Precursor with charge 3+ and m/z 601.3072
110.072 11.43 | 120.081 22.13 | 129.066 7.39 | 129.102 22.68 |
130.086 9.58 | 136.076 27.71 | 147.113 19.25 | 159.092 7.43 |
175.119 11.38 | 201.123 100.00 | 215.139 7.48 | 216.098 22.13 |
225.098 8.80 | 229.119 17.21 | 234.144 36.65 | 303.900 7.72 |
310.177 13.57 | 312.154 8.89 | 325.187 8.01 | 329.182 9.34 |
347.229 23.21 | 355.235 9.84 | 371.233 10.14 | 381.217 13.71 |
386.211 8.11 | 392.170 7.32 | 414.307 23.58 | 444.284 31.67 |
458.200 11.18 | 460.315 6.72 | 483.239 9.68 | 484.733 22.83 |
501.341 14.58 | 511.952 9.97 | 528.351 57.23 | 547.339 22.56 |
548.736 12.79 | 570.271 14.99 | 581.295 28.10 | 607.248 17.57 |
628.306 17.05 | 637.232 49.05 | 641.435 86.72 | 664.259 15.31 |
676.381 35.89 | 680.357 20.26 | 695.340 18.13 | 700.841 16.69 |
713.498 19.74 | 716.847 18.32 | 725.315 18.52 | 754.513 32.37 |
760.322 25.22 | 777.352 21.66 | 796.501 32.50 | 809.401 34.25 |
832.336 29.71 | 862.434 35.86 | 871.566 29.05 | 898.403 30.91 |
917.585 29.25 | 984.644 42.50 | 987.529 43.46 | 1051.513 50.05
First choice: DLNASHLDM(ox)LESILSK
How sure: probable
Alternatives: -
Monoisotopic mass: 1800.8928 Da; Precursor error: +3.9 ppm; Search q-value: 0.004; Stretches of unproven order: D1-L2, N3-L10
Identified fragments: {"110.072": "immonium H", "129.102": "y1-H2O+", "130.086": "y1-NH3+", "147.113": "y1+", "201.123": "a2+", "229.119": "b2+", "234.144": "y2+", "347.229": "y3+", "460.315": "y4+", "547.339": "y5+", "676.381": "y6+", "987.529": "y9-CH4SO+"}

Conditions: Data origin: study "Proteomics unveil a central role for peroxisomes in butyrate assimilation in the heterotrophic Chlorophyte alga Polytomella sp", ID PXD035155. Sample organism: Polytomella sp. SAG 198.80. Total cell proteins stacked in 12% SDS-PAGE, in-gel trypsin digestion; nanoLC-MS/MS on Ultimate 3000 RSLCnano with C18 column (80 min gradient) and Q Exactive HF; label-free MS1 quantification. Recorded for this sample: strain: SAG 198.80; material: cells; medium: HBP medium with butyrate (1 gC/L); time: exponential growth phase. The digest was prepared with trypsin. Measured on Q Exactive HF.